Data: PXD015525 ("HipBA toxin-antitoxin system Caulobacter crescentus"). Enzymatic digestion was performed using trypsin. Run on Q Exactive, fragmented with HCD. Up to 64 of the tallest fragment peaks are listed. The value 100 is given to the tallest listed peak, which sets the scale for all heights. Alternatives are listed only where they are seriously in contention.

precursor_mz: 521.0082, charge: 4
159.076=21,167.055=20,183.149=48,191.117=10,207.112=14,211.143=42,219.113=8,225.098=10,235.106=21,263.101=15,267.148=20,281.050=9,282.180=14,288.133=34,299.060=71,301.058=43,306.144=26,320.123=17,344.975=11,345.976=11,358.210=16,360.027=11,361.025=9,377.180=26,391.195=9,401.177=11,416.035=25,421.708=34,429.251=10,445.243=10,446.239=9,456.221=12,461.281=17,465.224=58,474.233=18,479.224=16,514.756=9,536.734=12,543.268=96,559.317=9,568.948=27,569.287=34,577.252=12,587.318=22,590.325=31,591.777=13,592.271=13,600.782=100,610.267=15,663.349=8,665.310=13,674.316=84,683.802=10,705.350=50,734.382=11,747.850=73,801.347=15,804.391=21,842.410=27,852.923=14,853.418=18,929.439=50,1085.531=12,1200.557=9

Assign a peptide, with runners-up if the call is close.
ASFAPLFFDGVSHDESARK (confidence 0.99)

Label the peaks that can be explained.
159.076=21 b2,167.055=20 none,183.149=48 internal PL-CO,191.117=10 internal FA-CO,207.112=14 internal SF-CO,211.143=42 internal PL,219.113=8 internal FA,225.098=10 internal SH,235.106=21 internal SF,263.101=15 internal FD,267.148=20 none,281.050=9 none,282.180=14 internal APL,288.133=34 b3-H2O,299.060=71 none,301.058=43 none,306.144=26 b3,320.123=17 internal FDG,344.975=11 none,345.976=11 none,358.210=16 internal PLF,360.027=11 none,361.025=9 none,377.180=26 b4,391.195=9 none,401.177=11 none,416.035=25 none,421.708=34 y7++,429.251=10 internal FAPL,445.243=10 none,446.239=9 a5,456.221=12 b5-H2O,461.281=17 y4,465.224=58 y8++,474.233=18 b5,479.224=16 none,514.756=9 y9++,536.734=12 none,543.268=96 y10++,559.317=9 none,568.948=27 y15+++,569.287=34 y15+++ M+1,577.252=12 none,587.318=22 b6,590.325=31 y5,591.777=13 y11-H2O++,592.271=13 y11-NH3++,600.782=100 y11++,610.267=15 none,663.349=8 none,665.310=13 y12-H2O++,674.316=84 y12++,683.802=10 none,705.350=50 y6,734.382=11 b7,747.850=73 y13++,801.347=15 none,804.391=21 y14++,842.410=27 y7,852.923=14 y15++,853.418=18 y15++ M+1,929.439=50 y8,1085.531=12 y10,1200.557=9 y11

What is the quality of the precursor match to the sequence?
Calc. m/z 521.0076, error +1.1 ppm.

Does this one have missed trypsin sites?
Yes; the enzyme missed 1, after R18.

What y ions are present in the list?
y4, y5, y6, y7, y8, y9, y10, y11, y12, y13, y14 and y15.